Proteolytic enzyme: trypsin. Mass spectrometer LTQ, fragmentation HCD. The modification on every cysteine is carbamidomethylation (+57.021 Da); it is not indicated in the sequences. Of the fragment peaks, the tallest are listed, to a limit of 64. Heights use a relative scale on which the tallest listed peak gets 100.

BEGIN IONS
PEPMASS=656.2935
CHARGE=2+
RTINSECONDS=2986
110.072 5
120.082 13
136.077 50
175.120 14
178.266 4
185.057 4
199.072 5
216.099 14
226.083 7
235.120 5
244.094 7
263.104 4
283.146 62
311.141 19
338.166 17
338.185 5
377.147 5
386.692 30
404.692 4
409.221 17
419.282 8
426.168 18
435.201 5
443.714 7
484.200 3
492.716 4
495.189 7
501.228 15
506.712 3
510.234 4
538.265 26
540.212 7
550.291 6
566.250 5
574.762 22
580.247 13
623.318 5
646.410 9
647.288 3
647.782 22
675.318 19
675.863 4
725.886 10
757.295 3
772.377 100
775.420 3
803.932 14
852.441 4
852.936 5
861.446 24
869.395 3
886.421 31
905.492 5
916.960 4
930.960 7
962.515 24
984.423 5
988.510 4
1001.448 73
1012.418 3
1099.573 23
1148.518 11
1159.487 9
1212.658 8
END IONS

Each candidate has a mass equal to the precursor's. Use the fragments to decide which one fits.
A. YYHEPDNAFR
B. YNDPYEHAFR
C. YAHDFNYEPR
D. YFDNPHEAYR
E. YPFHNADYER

The answer is D. Ion types: b and y; matched: 3 for A, 3 for B, 3 for C, 17 for D and 3 for E.

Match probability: 99%
Ions assigned: 110.07 immonium H, 120.08 immonium F, 136.08 immonium Y, 175.12 y1, 235.12 int(PH), 263.10 int(FD), 283.15 a2, 311.14 b2, 338.17 y5(2+), 338.19 y2, 377.15 int(FDN), 386.69 y6(2+), 409.22 y3, 426.17 b3, 435.20 y7-NH3(2+), 443.71 y7(2+), 492.72 y8-NH3(2+), 501.23 y8(2+), 538.27 y4, 540.21 b4, 566.25 y9-NH3(2+), 574.76 y9(2+), 647.29 parent-H2O(2+), 647.78 parent-NH3(2+), 675.32 y5, 757.30 b6-NH3, 772.38 y6, 869.40 y7-NH3, 886.42 y7, 984.42 y8-NH3, 1001.45 y8, 1148.52 y9